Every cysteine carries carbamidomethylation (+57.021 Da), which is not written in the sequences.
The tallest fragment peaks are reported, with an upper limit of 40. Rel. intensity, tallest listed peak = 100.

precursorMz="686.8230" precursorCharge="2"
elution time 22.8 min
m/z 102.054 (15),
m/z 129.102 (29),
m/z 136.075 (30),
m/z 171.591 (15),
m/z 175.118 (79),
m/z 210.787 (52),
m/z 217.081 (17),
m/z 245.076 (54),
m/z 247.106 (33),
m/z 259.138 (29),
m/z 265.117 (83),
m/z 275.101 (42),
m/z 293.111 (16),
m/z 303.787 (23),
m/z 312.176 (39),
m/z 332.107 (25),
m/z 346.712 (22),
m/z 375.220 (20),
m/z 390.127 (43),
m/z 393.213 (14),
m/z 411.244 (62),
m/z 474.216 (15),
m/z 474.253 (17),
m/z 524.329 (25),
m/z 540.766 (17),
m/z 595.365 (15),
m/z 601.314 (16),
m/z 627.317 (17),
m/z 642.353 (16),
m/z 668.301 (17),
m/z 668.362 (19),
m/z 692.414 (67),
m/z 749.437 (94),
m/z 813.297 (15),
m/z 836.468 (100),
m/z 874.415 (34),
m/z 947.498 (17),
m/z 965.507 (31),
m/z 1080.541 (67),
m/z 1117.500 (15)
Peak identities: {"y1": 175.118, "y2": 312.176, "y3": 411.244, "y4": 524.329, "y5": 595.365, "y6": 692.414, "y6++": 346.712, "y7": 749.437, "y7++": 375.220, "y8": 836.468, "y9": 965.507, "y10": 1080.541, "y10++": 540.766, "b2": 293.111, "y9-H2O": 947.498, "y9-H2O++": 474.253, "b2-H2O": 275.101, "b3-H2O": 390.127, "a1": 102.054, "a2": 265.117, "internal ES": 217.081, "internal DE": 245.076, "internal DES": 332.107, "immonium Y": 136.075}
Match: EYDESGPAIVHR
How sure: high
Mods: none
Mass error: -7.6 ppm
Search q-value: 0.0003
Neutral mass: 1371.631 Da
Stretches of unproven order: E1-Y2

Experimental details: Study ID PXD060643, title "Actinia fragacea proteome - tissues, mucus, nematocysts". Organism: Actinia fragacea. Experimental condition: extract: SDT buffer protein extract, trypsin digest. The digest was prepared with trypsin. Precursors were fragmented using HCD; instrument: Q Exactive HF.